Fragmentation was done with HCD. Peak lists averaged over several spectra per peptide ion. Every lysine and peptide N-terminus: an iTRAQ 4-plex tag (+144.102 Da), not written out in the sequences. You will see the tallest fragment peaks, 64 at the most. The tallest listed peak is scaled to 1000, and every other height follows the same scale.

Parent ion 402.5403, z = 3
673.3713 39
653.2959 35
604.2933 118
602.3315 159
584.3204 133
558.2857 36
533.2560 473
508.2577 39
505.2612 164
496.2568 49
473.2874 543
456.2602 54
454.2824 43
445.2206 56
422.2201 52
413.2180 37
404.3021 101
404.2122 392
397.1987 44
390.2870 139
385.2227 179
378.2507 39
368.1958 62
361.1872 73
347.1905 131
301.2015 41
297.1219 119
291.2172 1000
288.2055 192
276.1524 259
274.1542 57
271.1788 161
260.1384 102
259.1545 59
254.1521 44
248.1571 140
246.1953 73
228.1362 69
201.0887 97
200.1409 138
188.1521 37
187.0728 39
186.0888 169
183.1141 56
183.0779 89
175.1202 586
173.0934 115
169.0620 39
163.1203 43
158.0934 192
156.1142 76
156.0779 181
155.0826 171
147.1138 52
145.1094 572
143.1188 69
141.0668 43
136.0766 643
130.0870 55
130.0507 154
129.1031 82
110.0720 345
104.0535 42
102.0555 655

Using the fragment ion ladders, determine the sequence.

Precursor neutral mass is 1204.599 Da (m/z 402.5403, charge state 3+).

y ladder, read from the C-terminal end, beginning with water plus a proton (19.018):
y1 175.1202: +156.1024 = R
y2 288.2055: +113.0853 = L/I
y4 473.2874: +185.0819 = a mass that would fit A + N, or G + Q
y5 602.3315: +129.0441 = E
y6 673.3713: +71.0398 = A
Between the last y ion and the whole peptide (MH+): 532.24 = a gap that this step does not resolve

The b ladder begins at 1.007 (a proton) and is read from the N-terminus:
b1 276.1524: +275.1451 = M with the terminal +144.10
b2 347.1905: +71.0381 = A
b3 404.2122: +57.0217 = G
b4 533.2560: +129.0438 = E
b5 604.2933: +71.0373 = A

So far the sequence reads MAGEAE(185.0819 Da)LR, with masses in place of the unread parts. Each L may be isoleucine.

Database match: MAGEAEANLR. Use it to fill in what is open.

185.0819 = AN (calculated 185.080)
Its calculated mass is 1204.599 Da, and the precursor gives 1204.599.

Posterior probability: 99%
Assigned peaks:
ion	m/z
immonium E	102.0555
y1	175.1202
intact tag	145.1094
y4	473.2874
b4	533.2560
b3	404.2122
b1	276.1524
y2	288.2055
y1-NH3	158.0934
y3-NH3	385.2227
a4	505.2612
y2-NH3	271.1788
y5	602.3315
a1	248.1571
y5-H2O	584.3204
b2	347.1905
b5	604.2933
y4-NH3	456.2602
immonium M	104.0535
y6	673.3713